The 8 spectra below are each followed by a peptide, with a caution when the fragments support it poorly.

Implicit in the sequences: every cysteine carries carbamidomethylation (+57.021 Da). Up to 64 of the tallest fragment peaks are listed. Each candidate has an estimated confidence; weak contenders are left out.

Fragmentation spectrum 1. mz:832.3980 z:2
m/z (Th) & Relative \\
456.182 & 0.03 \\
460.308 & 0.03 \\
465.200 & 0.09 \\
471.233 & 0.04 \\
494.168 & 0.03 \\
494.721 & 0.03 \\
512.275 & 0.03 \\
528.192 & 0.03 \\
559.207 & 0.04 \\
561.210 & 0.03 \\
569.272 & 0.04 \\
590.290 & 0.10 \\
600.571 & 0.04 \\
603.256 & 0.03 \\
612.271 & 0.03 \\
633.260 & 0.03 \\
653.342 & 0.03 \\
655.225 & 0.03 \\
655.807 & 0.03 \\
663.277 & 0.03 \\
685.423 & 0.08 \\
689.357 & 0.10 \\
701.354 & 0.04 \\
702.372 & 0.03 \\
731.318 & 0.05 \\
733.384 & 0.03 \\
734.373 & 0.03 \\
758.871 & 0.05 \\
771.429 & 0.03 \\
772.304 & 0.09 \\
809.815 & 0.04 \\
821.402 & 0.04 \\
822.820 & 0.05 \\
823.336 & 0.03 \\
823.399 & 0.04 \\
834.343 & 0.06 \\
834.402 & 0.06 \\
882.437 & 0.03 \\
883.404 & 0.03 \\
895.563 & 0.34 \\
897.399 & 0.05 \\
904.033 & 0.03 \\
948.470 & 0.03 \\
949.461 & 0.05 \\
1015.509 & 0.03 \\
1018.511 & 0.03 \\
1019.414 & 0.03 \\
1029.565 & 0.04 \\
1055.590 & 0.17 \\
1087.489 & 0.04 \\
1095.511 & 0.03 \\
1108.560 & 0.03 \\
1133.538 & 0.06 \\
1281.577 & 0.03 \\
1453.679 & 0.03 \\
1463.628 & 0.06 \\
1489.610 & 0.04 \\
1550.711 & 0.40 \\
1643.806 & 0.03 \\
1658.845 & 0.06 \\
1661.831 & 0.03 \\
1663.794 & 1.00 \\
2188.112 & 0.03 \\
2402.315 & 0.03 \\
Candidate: IPGN[+0.9840]WFQMVSAQER
Confidence in the match: tentative, 55%
Runners-up: other (tentative, 45%)
Identified fragments: 569.272 is b5, 590.290 is y5, 689.357 is y6, 823.399 is parent-H2O(2+), 948.470 is y8, 1095.511 is y9, 1453.679 is y12, 1550.711 is y13, 1663.794 is parent

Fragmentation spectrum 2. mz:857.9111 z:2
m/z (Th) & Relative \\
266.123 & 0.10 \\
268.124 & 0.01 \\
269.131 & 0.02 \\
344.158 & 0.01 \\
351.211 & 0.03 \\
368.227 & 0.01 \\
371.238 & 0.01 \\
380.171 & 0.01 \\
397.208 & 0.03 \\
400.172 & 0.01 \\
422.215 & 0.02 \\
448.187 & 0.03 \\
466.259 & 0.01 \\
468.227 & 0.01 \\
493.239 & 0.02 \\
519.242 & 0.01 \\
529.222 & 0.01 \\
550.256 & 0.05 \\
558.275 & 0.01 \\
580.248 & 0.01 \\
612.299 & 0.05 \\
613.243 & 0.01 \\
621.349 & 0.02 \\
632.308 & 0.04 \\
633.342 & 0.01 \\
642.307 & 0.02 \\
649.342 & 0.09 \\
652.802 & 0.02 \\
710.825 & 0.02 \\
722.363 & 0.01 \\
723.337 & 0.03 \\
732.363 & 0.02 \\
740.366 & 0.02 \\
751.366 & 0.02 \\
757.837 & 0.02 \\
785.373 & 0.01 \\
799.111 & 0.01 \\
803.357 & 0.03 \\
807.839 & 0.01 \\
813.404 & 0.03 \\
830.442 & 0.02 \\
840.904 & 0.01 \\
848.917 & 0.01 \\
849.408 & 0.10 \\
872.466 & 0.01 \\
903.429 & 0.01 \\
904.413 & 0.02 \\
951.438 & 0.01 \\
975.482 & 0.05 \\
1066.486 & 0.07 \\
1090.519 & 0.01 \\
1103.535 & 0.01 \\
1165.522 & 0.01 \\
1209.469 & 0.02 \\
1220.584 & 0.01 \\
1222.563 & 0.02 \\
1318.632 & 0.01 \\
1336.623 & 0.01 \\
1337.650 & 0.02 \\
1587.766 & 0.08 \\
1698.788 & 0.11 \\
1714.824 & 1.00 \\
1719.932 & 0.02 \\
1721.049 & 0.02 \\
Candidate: AGHLNGVYYQGGTYSK
Confidence in the match: confident, 99%
PTMs: none
Chemical formula: C77H111N21O24
Error: -2.0 ppm
Intensity explained: 67%
Bonds covered: 8 of 15
Protein match: Fibrinogen gamma chain (FGG, P02679)
Specificity: one end was not made by the enzyme
Identified fragments: 266.123 is b3, 344.158 is int. QGGT, 397.208 is y3, 422.215 is int. GHLN, 612.299 is y6, 621.349 is a7, 632.308 is b7-NH3, 649.342 is b7, 723.337 is y7-NH3, 740.366 is y7, 785.373 is y14-NH3(2+), 813.404 is y15-H2O(2+), 848.917 is parent-H2O(2+), 849.408 is parent-NH3(2+), 903.429 is y8, 975.482 is b9, 1066.486 is y9, 1103.535 is b10, 1222.563 is y11, 1318.632 is b13, 1336.623 is y12, 1714.824 is parent

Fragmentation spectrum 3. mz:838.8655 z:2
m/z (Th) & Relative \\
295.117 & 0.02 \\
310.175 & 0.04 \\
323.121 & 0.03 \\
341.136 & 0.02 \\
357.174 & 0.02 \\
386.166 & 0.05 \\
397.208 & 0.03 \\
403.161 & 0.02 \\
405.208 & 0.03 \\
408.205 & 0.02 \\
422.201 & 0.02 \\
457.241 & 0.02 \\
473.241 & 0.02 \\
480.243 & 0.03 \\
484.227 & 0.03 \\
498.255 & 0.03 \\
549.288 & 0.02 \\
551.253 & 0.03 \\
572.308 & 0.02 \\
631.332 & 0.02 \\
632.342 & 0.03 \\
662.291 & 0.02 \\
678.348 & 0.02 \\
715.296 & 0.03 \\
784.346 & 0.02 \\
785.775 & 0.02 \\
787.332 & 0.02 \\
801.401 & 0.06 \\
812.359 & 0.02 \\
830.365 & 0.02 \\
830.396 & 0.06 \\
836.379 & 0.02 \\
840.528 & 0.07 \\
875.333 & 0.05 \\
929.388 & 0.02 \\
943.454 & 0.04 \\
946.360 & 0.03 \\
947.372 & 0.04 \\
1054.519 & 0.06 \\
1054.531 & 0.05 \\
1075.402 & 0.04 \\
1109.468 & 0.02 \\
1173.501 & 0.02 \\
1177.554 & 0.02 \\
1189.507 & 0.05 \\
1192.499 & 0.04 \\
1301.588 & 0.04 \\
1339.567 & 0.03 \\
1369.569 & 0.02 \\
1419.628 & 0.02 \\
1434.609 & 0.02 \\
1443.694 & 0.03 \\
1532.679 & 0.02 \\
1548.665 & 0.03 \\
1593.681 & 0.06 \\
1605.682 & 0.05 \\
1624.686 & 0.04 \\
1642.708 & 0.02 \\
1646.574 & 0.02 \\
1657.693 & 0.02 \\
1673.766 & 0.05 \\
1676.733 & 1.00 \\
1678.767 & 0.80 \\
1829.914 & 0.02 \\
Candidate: no peptide assigned

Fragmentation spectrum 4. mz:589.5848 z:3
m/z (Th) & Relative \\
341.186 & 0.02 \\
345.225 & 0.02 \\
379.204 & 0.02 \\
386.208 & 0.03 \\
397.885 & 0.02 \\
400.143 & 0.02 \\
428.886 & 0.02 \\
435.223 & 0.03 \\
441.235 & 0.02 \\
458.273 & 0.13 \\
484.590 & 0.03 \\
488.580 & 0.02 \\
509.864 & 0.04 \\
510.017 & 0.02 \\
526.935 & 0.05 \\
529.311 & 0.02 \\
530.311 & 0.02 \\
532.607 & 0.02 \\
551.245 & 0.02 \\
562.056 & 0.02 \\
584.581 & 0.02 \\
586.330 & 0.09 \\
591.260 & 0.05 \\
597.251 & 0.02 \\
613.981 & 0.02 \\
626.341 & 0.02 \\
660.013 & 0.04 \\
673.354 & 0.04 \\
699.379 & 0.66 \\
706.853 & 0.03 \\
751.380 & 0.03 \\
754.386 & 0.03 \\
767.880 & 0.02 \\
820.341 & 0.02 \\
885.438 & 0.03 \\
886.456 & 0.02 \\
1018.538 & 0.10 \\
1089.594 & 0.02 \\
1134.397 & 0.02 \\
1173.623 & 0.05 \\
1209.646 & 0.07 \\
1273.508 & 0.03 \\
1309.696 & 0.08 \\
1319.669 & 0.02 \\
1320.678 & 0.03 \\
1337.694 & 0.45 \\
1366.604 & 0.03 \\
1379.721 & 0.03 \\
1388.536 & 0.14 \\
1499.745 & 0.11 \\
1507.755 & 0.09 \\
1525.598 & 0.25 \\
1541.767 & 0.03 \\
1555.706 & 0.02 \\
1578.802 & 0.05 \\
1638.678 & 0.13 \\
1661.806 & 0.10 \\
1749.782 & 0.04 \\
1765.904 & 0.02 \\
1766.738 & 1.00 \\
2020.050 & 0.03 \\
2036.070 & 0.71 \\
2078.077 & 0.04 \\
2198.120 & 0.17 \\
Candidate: GALHDENTCN[+0.9840]RYCR
Confidence in the match: doubtful, 35%
Runners-up: GALHDEN[+0.9840]TCNRYCR (doubtful, 10%); other (tentative, 55%)
The fragments leave the site open.
Identified fragments (best match): 1273.508 is y9, 1388.536 is y10, 1525.598 is y11, 1638.678 is y12, 1766.738 is parent

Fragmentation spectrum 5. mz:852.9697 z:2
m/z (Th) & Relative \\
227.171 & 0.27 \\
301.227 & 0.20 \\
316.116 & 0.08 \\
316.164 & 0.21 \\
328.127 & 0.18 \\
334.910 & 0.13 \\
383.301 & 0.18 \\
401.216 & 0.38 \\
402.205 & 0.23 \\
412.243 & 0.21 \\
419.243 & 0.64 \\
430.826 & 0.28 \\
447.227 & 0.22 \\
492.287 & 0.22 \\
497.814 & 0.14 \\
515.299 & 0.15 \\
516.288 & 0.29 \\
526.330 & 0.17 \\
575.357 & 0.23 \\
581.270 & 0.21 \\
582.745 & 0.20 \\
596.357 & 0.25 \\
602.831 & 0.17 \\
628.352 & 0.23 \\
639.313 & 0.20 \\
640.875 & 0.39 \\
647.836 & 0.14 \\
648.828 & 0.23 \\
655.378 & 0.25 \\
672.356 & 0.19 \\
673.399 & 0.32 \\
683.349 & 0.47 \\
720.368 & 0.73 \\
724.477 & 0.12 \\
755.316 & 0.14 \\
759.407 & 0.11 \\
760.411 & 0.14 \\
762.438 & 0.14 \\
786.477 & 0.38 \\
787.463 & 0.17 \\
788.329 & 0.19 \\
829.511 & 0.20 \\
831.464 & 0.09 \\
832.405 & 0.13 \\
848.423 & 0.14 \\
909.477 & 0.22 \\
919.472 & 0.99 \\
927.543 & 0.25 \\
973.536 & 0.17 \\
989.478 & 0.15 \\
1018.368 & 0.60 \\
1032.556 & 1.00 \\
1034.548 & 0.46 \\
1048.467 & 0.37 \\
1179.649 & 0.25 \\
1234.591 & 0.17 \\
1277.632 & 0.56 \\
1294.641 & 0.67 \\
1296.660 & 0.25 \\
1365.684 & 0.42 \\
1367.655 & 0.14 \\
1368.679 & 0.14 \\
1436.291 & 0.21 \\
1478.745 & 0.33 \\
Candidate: ILLAN[+0.9840]FLAQTEALMR
Confidence in the match: confident, 99%
PTMs: deamidation on N5
Chemical formula: C77H129N19O22S
Error: -1.9 ppm
Intensity explained: 45%
Bonds covered: 9 of 14
Protein match: Glucose-6-phosphate isomerase (GPI, P06744)
Identified fragments: 227.171 is b2, 419.243 is y3, 447.227 is int. LAN[+0.9840]F, 526.330 is b5, 639.313 is y11-NH3(2+), 647.836 is y11(2+), 655.378 is b6-H2O, 673.399 is b6, 683.349 is y12(2+), 720.368 is y6, 786.477 is b7, 848.423 is y7, 919.472 is y8, 1032.556 is y9, 1277.632 is y11-NH3, 1294.641 is y11, 1365.684 is y12, 1478.745 is y13

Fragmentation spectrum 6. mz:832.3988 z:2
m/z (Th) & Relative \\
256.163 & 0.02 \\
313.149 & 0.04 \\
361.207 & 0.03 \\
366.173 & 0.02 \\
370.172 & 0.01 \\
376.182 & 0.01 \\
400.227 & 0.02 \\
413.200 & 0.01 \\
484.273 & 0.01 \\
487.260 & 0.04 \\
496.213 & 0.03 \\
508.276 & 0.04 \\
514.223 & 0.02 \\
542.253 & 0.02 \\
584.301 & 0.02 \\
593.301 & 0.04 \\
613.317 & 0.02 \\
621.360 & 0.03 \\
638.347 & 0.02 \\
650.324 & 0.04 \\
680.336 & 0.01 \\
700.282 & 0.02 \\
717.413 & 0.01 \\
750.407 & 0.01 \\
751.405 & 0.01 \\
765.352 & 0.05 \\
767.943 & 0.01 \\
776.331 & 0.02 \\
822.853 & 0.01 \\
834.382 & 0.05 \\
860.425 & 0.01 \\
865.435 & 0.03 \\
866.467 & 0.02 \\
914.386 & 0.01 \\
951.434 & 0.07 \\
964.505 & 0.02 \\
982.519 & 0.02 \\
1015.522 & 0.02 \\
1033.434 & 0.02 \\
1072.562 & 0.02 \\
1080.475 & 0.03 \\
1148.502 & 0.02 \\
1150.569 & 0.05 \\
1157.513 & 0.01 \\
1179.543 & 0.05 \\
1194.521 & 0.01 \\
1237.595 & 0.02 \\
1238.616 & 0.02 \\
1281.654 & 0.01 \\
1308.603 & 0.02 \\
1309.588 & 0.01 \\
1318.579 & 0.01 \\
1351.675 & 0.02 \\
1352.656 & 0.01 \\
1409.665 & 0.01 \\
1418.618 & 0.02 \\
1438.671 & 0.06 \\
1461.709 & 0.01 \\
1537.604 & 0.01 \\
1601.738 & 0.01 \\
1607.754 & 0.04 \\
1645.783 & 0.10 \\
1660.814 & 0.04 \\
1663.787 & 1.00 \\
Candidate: GPASGGSGEVDELFDVK
Confidence in the match: fairly confident, 90%
PTMs: none
Chemical formula: C71H110N18O28
Error: +5.6 ppm
Intensity explained: 56%
Bonds covered: 12 of 16
Protein match: Coatomer subunit epsilon (COPE, O14579)
Specificity: one end was not made by the enzyme
Identified fragments: 313.149 is b4, 361.207 is y3, 370.172 is b5, 496.213 is b7-H2O, 508.276 is y4, 514.223 is b7, 621.360 is y5, 700.282 is b9, 750.407 is y6, 865.435 is y7, 914.386 is b11, 964.505 is y8, 1150.569 is y10, 1237.595 is y11, 1418.618 is b15, 1438.671 is y14, 1663.787 is parent

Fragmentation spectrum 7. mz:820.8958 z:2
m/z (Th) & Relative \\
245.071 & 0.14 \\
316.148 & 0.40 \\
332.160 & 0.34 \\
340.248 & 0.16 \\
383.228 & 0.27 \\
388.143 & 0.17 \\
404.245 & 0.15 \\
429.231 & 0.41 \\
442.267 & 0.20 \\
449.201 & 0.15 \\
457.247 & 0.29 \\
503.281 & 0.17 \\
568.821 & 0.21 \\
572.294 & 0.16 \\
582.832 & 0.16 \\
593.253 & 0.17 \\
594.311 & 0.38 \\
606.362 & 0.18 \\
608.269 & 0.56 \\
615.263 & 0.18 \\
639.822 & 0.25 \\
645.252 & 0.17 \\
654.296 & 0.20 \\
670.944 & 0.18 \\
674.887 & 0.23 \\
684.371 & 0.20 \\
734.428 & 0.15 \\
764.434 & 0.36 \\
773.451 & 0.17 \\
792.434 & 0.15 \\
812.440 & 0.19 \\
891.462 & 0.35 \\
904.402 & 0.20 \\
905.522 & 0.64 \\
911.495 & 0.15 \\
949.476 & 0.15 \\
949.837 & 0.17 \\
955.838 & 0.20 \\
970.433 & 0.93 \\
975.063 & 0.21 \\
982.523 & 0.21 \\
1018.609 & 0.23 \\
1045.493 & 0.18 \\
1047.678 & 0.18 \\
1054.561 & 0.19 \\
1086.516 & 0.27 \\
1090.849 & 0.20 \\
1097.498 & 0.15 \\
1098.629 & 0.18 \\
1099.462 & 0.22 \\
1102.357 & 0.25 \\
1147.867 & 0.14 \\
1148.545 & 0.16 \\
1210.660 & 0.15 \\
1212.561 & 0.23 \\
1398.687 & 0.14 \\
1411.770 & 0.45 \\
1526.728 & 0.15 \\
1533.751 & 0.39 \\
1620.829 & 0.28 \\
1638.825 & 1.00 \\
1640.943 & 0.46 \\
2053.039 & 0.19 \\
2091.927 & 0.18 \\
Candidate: VDTILEFSQN[+0.9840]MNTK
Confidence in the match: tentative, 55%
Runners-up: VDTILEFSQNMN[+0.9840]TK (doubtful, 10%); other (doubtful, 35%)
The fragments leave the site open.
Identified fragments (best match): 316.148 is b3, 429.231 is b4, 608.269 is y5, 970.433 is y8, 1099.462 is y9, 1148.545 is b10, 1212.561 is y10

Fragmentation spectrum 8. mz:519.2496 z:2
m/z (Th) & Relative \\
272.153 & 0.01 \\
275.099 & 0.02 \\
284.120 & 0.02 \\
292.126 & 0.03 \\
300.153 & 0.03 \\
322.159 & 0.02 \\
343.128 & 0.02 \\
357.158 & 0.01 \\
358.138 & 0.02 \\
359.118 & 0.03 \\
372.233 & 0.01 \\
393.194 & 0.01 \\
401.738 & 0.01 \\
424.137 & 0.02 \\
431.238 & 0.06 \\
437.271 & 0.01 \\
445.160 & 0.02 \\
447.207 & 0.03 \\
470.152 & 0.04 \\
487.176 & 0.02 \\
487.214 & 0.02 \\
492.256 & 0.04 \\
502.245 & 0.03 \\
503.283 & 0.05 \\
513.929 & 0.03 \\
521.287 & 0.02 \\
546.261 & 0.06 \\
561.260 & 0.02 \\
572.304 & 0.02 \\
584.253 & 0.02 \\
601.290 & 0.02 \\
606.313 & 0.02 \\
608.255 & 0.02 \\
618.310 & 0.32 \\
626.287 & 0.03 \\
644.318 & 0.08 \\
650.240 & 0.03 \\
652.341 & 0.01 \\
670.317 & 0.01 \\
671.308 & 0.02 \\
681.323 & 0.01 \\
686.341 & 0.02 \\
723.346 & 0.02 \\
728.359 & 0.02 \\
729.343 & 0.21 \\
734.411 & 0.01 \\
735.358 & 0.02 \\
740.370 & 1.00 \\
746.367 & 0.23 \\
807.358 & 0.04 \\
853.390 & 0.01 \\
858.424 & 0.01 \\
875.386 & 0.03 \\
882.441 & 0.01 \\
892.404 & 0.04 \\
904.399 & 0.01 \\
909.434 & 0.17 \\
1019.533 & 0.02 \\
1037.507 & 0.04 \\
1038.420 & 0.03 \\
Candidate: GAYQN[+0.9840]NEIK
Confidence in the match: fairly confident, 95%
PTMs: deamidation on N5
Chemical formula: C44H68N12O17
Error: +2.0 ppm
Intensity explained: 36%
Bonds covered: 4 of 8
Protein match: Apolipoprotein B-100 (APOB, P04114)
Identified fragments: 292.126 is b3, 358.138 is int. QN[+0.9840]N, 359.118 is int. N[+0.9840]NE, 487.176 is int. QN[+0.9840]NE, 503.283 is y4, 601.290 is y5-NH3, 618.310 is y5, 728.359 is y6-H2O, 729.343 is y6-NH3, 746.367 is y6, 892.404 is y7-NH3, 909.434 is y7

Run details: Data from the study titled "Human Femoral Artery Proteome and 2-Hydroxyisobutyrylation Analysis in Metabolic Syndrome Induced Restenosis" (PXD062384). The sample was obtained from Homo sapiens. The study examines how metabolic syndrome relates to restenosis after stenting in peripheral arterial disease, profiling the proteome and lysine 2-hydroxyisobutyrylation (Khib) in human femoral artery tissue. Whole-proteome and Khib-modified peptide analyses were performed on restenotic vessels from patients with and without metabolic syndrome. Enzymatic digestion was performed using trypsin. Spectrometer: timsTOF Pro. The peak lists were processed by MaxQuant, which moves fragments of known charge to their 1+ m/z.